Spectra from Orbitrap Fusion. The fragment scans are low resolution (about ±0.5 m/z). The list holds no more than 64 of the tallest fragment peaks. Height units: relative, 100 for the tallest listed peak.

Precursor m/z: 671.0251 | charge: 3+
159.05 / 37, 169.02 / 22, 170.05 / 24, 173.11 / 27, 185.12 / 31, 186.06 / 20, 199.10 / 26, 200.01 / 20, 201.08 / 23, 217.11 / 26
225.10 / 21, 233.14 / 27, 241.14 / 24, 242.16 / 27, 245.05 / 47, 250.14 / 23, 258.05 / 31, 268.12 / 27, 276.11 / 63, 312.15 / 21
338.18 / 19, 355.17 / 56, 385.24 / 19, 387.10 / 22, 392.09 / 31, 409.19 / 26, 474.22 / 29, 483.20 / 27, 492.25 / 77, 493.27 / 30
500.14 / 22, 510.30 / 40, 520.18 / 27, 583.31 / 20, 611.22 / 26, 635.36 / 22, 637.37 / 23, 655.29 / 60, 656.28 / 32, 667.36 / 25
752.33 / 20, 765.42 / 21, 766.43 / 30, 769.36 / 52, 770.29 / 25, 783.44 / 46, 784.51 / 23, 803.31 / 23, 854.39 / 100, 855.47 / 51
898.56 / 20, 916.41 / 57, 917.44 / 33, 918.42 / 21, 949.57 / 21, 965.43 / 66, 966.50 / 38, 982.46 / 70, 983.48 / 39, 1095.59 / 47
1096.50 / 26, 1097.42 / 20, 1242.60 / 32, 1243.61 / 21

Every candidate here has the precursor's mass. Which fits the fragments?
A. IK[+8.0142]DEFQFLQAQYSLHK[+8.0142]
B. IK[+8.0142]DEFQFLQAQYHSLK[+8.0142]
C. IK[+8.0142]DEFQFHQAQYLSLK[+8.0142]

The answer is B, IK[+8.0142]DEFQFLQAQYHSLK[+8.0142]. Matched b and y ions by option: 13 for A, 15 for B and 9 for C.

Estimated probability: 99%
Annotation:
854.39	y7
492.25	y4
982.46	y8
655.29	y5
916.41	b7
355.17	y3
769.36	b6
855.47	y7 iso1
1095.59	y9
783.44	y6
983.48	y8 iso1
917.44	b7 iso1
1242.60	y10
656.28	y5 iso1
493.27	y4 iso1
766.43	y6-NH3
474.22	y4-H2O
268.12	y2
233.14	b2-NH3
1096.50	y9 iso1
770.29	b6 iso1
250.14	b2
784.51	y6 iso1
637.37	y5-H2O
765.42	y6-H2O
1243.61	y10 iso1
949.57	y15(2+)
752.33	b6-NH3
338.18	y3-NH3
385.24	b6(2+)